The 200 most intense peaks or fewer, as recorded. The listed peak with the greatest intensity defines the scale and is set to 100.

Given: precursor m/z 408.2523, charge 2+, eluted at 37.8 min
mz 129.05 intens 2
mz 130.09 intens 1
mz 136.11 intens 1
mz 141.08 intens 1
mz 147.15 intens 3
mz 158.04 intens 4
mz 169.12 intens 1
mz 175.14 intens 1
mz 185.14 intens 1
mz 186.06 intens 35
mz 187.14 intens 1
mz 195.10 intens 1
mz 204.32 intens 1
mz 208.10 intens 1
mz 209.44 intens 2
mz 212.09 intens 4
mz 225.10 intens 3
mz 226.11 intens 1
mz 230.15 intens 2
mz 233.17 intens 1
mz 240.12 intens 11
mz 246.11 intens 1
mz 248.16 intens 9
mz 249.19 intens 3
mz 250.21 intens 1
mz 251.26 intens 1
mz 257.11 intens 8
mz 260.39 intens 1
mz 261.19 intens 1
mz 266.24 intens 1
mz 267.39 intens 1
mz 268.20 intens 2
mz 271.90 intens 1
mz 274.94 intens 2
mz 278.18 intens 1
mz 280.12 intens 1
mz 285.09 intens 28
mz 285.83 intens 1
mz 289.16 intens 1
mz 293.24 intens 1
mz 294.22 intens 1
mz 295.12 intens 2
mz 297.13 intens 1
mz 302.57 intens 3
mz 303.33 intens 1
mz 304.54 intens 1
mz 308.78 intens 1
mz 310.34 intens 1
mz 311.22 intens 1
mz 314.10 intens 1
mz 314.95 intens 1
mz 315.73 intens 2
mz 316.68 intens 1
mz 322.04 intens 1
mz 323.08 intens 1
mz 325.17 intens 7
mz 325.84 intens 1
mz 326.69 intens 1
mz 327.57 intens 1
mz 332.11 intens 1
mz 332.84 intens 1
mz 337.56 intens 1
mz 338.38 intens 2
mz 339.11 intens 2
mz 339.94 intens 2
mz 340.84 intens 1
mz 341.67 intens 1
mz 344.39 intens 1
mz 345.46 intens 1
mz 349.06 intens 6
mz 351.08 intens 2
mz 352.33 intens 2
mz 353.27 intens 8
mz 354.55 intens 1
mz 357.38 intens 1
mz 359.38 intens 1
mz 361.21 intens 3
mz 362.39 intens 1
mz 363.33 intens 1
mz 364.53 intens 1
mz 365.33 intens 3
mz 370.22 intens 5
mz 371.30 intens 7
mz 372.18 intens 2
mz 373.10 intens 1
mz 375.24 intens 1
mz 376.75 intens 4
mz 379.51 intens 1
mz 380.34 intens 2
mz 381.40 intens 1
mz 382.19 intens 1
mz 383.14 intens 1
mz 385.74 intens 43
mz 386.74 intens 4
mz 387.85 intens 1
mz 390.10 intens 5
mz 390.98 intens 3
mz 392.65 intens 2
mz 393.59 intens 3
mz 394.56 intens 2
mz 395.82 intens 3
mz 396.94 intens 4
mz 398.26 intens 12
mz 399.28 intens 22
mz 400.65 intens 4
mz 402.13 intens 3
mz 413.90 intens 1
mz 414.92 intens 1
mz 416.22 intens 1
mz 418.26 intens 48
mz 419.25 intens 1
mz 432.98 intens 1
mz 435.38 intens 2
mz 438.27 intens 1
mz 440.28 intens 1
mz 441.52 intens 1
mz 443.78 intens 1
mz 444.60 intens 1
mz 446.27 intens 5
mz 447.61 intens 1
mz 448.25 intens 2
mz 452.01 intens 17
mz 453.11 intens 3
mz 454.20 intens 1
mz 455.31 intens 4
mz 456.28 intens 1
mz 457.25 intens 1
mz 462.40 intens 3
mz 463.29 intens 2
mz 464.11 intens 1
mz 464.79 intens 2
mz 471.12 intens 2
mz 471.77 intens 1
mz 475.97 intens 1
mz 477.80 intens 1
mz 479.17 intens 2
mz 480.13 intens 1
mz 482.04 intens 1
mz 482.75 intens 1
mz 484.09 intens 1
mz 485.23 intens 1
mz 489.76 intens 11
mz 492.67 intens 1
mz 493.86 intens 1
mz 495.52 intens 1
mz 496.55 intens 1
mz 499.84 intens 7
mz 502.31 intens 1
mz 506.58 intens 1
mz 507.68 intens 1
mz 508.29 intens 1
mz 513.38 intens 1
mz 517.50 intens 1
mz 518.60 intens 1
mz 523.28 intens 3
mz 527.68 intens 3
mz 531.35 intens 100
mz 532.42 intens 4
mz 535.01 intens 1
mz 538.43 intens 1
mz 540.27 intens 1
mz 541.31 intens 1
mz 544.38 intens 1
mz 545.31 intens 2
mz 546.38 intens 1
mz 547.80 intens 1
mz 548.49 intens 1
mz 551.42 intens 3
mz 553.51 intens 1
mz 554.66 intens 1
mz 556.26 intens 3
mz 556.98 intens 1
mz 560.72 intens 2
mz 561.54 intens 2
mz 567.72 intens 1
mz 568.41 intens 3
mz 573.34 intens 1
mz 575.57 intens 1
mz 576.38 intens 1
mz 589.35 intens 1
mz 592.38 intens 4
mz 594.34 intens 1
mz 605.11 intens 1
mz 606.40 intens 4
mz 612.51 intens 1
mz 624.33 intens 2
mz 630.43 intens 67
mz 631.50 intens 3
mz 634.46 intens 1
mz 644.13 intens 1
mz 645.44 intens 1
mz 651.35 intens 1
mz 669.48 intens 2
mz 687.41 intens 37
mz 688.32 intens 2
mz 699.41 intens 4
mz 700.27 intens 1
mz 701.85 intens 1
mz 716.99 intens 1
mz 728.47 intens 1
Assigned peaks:
- y1 +K, 147.15
- y2 +T, 248.16
- y3 +L, 361.21
- y4 +G, 418.26
- y5 +I, 531.35
- y6 +V, 630.43
- y7 +G, 687.41
- b2 +(+57.02)-AG, 186.06
- b3 +V, 285.09
- b4 +I, 398.26
- b5 +G, 455.31
- b6 +L, 568.41
- a2, 158.04
- a3, 257.11
- parent-H2O 2+, 399.28
- y3 13C, 362.39
- y4 13C, 419.25
- b5 13C, 456.28
- y5 13C, 532.42
- y6 13C, 631.50
- y7 13C, 688.32
Likeliest peptide: (+57.02)-AGVIGLTK
Match probability: 65%
Precursor neutral mass: 814.490 Da

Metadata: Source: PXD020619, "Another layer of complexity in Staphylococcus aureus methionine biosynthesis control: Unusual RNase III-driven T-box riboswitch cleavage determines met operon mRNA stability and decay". The sample derives from Staphylococcus aureus subsp. aureus str. Newman. Recorded for this sample: strain: Newman; material: cells; medium: chemically defined medium without methionine; treatment: methionine addition after methionine deprivation; dose: 10 mM methionine; time: 60 min after methionine addition; method: Orbitrap Elite, label-free. Proteins were subjected to digestion with trypsin. The data were collected using CID fragmentation. Expect fragment mass errors of up to 0.5 m/z.